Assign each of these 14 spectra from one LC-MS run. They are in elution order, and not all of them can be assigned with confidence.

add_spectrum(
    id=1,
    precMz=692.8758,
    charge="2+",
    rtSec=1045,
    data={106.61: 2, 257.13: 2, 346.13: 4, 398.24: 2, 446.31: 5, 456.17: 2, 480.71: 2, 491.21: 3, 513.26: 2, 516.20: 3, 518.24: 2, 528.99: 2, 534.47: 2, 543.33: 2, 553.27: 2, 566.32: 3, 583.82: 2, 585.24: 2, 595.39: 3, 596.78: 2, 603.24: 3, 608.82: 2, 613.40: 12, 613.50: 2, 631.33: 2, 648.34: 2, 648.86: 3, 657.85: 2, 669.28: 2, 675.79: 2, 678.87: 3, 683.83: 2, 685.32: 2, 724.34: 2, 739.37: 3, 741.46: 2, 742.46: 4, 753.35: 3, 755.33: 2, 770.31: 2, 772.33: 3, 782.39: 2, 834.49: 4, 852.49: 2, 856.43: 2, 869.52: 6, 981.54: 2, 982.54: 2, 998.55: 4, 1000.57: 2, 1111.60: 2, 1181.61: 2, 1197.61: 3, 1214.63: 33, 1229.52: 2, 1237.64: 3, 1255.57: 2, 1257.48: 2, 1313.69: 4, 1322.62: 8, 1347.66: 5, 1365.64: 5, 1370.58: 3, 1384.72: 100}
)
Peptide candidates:
- AVSEEQQPALKGK - firm, 99%
Bond coverage: 7 of 12; Observed mass: 1383.737 Da
Identified fragments: 613.40 is y6, 741.46 is y7, 869.52 is y8, 998.55 is y9, 1214.63 is y11, 1313.69 is y12, 1181.61 is b11, 852.49 is y8-17, 981.54 is y9-17, 1197.61 is y11-17, 648.34 is y12-18^2, 982.54 is y9-17 M+1

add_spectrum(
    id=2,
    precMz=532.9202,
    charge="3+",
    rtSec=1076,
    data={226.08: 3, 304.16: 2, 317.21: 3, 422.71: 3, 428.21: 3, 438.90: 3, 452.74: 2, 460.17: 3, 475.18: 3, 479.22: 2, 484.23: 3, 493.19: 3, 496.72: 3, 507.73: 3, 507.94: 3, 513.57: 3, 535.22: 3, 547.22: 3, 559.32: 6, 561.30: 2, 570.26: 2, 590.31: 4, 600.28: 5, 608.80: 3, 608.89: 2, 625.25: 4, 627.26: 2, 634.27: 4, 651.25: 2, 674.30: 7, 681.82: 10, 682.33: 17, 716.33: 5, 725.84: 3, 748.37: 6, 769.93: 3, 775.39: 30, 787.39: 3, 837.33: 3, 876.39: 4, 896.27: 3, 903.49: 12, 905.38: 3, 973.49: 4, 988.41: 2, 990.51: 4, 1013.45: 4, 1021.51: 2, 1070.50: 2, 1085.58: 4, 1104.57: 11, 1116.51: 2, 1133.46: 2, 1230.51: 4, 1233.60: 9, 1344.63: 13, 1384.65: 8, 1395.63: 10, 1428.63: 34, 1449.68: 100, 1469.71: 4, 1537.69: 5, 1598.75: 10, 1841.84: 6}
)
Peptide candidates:
- FSEENSKTDQNLGK - firm, 99%
Bond coverage: 8 of 13; Observed mass: 1595.739 Da
Identified fragments: 559.32 is y5, 775.39 is y7, 903.49 is y8, 990.51 is y9, 1233.60 is y11, 681.82 is y12^2, 1449.68 is y13, 493.19 is b4, 973.49 is y9-17, 1344.63 is y12-18, 716.33 is y13-18^2, 475.18 is b4-18, 682.33 is y12^2 M+1

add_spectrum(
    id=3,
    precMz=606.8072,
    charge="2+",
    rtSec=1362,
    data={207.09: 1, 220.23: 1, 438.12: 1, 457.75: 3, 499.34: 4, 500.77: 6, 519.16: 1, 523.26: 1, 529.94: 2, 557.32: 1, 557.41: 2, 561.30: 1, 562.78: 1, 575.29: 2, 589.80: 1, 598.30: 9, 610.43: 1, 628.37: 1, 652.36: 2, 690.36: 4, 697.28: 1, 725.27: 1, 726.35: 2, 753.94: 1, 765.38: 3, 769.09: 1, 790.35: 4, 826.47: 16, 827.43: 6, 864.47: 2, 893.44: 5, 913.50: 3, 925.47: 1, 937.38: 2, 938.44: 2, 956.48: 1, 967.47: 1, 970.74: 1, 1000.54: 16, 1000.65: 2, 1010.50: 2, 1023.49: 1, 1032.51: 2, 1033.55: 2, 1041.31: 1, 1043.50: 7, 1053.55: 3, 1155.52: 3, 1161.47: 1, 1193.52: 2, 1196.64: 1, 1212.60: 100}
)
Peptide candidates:
- YRQLEYNAR - good, 90%
Bond coverage: 5 of 8; Observed mass: 1211.600 Da
Identified fragments: 523.26 is y4, 765.38 is y6, 893.44 is y7, 561.30 is b4, 690.36 is b5, 967.47 is b7, 1032.51 is y8-17, 598.30 is p-17^2, 1212.60 is p

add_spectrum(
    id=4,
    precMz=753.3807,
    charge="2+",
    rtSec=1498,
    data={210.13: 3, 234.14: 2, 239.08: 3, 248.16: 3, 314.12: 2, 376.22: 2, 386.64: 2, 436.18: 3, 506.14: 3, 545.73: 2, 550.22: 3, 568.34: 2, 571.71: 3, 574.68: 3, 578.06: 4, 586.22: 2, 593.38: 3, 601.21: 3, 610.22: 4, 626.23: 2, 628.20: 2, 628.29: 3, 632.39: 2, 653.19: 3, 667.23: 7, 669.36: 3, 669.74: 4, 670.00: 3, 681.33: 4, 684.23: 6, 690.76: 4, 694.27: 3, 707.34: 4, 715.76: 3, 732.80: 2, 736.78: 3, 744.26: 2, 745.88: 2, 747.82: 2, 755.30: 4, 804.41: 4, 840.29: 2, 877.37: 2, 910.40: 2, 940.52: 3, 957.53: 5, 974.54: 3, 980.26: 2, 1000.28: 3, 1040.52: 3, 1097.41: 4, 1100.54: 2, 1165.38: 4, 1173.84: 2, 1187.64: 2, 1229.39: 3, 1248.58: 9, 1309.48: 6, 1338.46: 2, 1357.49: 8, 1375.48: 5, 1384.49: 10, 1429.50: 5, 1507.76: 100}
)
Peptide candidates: unknown
Observed mass: 1504.747 Da

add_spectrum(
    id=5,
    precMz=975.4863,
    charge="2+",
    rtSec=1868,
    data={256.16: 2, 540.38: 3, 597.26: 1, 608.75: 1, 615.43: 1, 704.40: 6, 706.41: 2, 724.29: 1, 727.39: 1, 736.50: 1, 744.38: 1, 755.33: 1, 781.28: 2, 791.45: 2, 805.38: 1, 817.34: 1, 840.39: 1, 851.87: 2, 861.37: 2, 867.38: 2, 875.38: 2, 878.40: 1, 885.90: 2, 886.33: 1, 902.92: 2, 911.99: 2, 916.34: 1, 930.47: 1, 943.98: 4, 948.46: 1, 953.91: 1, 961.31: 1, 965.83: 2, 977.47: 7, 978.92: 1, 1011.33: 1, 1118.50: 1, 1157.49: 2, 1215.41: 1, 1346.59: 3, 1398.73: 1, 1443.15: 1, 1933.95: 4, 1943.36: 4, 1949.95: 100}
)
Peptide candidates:
- IKVAKPVVEM(+15.99)DGDEM(+15.99)TR - good, 90%
Bond coverage: 4 of 16; Observed mass: 1948.958 Da
Identified fragments: 724.29 is y6, 540.38 is b5, 736.50 is b7, 1398.73 is b13, 1346.59 is y12-64

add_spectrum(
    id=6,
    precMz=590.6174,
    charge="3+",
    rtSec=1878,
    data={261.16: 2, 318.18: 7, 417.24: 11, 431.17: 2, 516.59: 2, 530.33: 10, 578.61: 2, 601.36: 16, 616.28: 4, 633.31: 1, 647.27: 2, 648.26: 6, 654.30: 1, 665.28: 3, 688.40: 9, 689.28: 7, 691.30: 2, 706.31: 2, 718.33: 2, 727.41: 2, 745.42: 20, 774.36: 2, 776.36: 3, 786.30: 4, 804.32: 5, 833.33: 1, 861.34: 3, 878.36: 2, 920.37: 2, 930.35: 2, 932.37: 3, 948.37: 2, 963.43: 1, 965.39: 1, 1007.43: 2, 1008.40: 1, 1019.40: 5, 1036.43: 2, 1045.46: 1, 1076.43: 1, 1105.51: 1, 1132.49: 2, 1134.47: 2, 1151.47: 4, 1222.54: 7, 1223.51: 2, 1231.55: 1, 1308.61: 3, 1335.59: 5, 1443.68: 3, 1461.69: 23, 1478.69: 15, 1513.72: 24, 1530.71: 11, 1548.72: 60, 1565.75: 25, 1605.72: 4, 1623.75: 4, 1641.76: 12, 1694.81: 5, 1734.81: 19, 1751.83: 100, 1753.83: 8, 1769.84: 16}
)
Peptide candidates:
- FGSDGAWVEVTLTEMK - speculative, 15%
- AAM(+15.99)ASRTFEDSSRAPR as its M+1 isotope - speculative, 15%
Observed mass: 1768.830 Da
Identified fragments (first sequence): 1478.69 is y13, 1565.75 is y14, 1623.75 is b15, 1461.69 is y13-17, 1548.72 is y14-17, 774.36 is y14-18^2, 1605.72 is b15-18, 1769.84 is p

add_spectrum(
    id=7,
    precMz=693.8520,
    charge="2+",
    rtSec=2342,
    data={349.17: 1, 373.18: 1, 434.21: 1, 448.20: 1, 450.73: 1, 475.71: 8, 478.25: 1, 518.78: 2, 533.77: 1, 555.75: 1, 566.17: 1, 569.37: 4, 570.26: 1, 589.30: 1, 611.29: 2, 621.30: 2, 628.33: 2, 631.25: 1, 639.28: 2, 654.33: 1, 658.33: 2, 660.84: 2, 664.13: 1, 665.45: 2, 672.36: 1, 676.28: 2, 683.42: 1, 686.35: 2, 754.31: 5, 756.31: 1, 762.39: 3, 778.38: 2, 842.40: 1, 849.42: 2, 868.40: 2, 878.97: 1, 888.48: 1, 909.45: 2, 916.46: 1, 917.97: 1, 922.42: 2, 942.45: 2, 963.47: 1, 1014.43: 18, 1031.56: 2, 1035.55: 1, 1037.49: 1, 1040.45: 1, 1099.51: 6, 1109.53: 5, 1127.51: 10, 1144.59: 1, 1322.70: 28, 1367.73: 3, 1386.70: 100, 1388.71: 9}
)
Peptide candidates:
- RTDEHDLM(+15.99)LLK - good, 90%
Bond coverage: 6 of 10; Observed mass: 1385.689 Da
Identified fragments: 373.18 is b3, 639.28 is b5, 754.31 is b6, 434.21 is b7^2, 1014.43 is b8, 1127.51 is b9, 555.75 is b9-17^2, 611.29 is a5, 1099.51 is a9, 1386.70 is p

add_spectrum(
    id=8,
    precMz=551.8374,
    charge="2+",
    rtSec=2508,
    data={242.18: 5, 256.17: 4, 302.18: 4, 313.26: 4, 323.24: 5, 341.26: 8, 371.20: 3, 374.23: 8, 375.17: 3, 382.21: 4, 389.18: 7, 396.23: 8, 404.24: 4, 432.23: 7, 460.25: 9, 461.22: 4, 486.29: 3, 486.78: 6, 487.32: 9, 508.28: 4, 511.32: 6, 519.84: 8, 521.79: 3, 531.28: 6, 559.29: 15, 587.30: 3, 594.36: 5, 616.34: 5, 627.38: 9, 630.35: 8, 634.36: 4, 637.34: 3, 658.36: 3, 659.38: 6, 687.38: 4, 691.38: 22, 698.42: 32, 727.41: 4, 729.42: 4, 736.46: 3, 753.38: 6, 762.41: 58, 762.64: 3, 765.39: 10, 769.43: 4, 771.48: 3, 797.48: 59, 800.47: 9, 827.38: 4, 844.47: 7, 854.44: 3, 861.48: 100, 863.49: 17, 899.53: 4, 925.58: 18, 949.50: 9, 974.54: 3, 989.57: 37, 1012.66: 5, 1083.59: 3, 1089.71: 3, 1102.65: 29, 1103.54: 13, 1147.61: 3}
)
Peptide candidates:
- LKVAGM(+15.99)LAVGK - firm, 99%
Bond coverage: 9 of 10; Observed mass: 1101.660 Da
Identified fragments: 374.23 is y4, 487.32 is y5, 634.36 is y6, 691.38 is y7, 762.41 is y8, 861.48 is y9, 989.57 is y10, 242.18 is b2, 341.26 is b3, 616.34 is b6, 729.42 is b7, 800.47 is b8, 899.53 is b9, 627.38 is y7-64, 698.42 is y8-64, 797.48 is y9-64, 844.47 is y9-17, 925.58 is y10-64, 486.78 is y10-17^2, 323.24 is b3-18, 313.26 is a3, 1102.65 is p, 375.17 is internal VAGM(+15.99), 389.18 is internal AGM(+15.99)L

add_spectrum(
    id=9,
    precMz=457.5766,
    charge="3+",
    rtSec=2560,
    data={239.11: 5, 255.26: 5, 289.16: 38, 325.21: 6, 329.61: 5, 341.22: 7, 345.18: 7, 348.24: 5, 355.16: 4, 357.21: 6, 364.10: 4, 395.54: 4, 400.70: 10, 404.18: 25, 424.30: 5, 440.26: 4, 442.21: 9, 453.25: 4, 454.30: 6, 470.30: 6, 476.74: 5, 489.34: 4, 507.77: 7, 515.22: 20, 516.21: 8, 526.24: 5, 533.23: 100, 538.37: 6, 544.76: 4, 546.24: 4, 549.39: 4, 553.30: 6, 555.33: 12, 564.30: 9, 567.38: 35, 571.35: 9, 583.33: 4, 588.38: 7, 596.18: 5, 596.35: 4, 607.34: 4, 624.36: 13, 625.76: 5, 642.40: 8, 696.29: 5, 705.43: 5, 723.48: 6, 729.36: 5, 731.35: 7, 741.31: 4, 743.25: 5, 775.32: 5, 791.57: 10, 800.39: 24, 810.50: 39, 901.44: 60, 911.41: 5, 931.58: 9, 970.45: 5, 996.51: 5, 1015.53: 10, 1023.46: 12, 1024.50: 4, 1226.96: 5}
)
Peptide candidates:
- AGARVRNIEDGGR - good, 90%
Bond coverage: 4 of 12; Observed mass: 1369.708 Da
Identified fragments: 289.16 is y3, 404.18 is y4, 533.23 is y5, 1015.53 is y9, 515.22 is y5-18, 516.21 is y5-17

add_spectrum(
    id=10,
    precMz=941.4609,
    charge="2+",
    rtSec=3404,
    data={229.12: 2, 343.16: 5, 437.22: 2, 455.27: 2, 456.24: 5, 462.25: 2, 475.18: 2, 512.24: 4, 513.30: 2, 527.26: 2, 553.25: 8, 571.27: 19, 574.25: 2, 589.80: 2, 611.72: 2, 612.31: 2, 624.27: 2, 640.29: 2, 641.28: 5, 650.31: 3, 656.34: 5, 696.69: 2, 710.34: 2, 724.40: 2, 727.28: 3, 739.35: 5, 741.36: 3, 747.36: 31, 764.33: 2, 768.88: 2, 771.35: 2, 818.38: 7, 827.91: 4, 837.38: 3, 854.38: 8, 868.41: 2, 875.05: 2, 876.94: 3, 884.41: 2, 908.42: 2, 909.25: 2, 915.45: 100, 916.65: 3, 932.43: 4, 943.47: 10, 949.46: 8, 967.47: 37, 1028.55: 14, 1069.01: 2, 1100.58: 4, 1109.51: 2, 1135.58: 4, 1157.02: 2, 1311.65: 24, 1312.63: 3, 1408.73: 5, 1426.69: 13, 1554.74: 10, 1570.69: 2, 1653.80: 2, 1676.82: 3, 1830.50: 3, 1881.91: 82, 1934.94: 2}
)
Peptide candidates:
- EVVQDPDALPAPSSSVDR - firm, 99%
Bond coverage: 9 of 17; Observed mass: 1880.907 Da
Identified fragments: 650.31 is y6, 747.36 is y7, 915.45 is y9, 1028.55 is y10, 1311.65 is y13, 1426.69 is y14, 1554.74 is y15, 1653.80 is y16, 876.94 is y17^2, 229.12 is b2, 456.24 is b4, 571.27 is b5, 854.38 is b8, 967.47 is b9, 1135.58 is b11, 768.88 is y15-18^2, 553.25 is b5-18, 837.38 is b8-17, 949.46 is b9-18, 1881.91 is p, 343.16 is internal VQD

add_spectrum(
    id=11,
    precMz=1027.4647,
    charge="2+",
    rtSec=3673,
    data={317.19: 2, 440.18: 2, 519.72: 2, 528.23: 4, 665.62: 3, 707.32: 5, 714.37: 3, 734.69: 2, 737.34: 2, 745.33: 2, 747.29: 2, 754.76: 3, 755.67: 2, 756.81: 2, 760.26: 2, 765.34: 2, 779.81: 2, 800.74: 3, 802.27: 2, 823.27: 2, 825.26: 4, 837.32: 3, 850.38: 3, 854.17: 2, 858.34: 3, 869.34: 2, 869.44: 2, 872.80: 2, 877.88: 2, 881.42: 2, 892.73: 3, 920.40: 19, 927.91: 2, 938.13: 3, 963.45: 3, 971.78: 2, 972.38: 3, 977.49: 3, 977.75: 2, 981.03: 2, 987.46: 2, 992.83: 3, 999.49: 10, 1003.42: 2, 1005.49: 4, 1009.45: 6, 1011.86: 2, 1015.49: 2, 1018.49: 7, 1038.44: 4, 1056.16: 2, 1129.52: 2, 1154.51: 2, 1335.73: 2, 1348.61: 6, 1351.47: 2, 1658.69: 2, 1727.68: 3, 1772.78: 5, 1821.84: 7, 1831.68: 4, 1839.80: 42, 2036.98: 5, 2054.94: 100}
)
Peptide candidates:
- TIPDSDISASSSWSDSTAAR - good, 90%
Bond coverage: 5 of 19; Observed mass: 2052.915 Da
Identified fragments: 317.19 is y3, 707.32 is y7, 1154.51 is y11, 1839.80 is y18, 920.40 is y18^2, 987.46 is b10, 528.23 is internal PDSDI

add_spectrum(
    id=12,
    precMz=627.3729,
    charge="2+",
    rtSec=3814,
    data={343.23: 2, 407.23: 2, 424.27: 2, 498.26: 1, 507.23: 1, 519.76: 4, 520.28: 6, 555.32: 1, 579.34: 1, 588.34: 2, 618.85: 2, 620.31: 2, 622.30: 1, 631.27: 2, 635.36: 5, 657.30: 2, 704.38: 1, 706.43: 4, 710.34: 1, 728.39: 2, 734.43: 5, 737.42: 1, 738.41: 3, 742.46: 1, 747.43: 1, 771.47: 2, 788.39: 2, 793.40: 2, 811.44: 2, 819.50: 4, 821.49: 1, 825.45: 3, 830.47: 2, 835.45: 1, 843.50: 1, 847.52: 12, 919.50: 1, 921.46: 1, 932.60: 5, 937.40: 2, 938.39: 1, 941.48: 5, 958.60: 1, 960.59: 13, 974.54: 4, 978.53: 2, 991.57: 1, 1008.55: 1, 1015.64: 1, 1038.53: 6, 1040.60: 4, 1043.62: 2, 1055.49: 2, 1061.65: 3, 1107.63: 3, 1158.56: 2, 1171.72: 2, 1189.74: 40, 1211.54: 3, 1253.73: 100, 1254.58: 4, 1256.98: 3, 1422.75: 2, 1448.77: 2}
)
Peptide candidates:
- GRPGPIGVLLM(+15.99)K - firm, 99%
Bond coverage: 6 of 11; Observed mass: 1252.731 Da
Identified fragments: 407.23 is y3, 1040.60 is y10, 635.36 is b7, 734.43 is b8, 847.52 is b9, 424.27 is b9^2, 960.59 is b10, 1107.63 is b11, 706.43 is a8, 932.60 is a10, 618.85 is p-17^2, 1253.73 is p

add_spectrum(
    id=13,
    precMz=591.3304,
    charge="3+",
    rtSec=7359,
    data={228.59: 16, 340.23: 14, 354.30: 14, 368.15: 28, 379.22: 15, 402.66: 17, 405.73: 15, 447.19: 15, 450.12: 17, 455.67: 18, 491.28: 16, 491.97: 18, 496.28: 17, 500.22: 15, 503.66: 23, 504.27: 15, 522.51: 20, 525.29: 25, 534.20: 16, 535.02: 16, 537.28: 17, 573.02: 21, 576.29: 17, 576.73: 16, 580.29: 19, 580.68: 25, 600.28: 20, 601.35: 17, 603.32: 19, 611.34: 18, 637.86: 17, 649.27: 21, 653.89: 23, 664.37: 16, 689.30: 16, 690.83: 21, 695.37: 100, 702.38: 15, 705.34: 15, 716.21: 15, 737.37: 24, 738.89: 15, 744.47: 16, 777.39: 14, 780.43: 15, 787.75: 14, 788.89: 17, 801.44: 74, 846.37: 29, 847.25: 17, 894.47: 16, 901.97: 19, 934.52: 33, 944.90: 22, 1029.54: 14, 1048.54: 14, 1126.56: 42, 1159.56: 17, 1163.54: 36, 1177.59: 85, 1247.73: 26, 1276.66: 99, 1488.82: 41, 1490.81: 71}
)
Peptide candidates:
- AVIVLVENFYKYVSK - good, 90%
Bond coverage: 8 of 14; Observed mass: 1770.969 Da
Identified fragments: 496.28 is y4, 934.52 is y7, 1048.54 is y8, 1177.59 is y9, 1276.66 is y10, 695.37 is y11^2, 1488.82 is y12, 801.44 is y13^2, 1159.56 is y9-18, 580.29 is y9-18^2

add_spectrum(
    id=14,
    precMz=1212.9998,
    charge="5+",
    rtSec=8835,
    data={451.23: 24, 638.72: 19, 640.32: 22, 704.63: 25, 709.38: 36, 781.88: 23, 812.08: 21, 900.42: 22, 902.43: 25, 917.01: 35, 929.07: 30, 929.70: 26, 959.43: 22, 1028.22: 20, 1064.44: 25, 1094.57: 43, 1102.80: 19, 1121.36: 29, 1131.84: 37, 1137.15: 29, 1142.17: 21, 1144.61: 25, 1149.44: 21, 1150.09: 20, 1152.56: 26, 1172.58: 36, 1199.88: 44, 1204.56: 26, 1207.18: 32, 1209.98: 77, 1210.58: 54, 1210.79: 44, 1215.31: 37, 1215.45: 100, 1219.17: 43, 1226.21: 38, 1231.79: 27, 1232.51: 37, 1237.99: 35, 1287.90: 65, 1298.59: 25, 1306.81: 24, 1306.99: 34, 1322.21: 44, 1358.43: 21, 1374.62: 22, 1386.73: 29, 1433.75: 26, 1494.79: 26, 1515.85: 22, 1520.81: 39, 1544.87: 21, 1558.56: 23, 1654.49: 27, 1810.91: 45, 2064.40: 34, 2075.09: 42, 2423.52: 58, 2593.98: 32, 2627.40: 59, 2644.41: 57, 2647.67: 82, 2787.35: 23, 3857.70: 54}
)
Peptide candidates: unidentified
Observed mass: 6059.963 Da

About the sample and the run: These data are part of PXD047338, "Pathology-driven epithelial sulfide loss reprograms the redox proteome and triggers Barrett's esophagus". The biological material was derived from Homo sapiens. Sample conditions: material: esophageal biopsy. Protein cleavage by trypsin. MS/MS acquired on timsTOF Pro 2.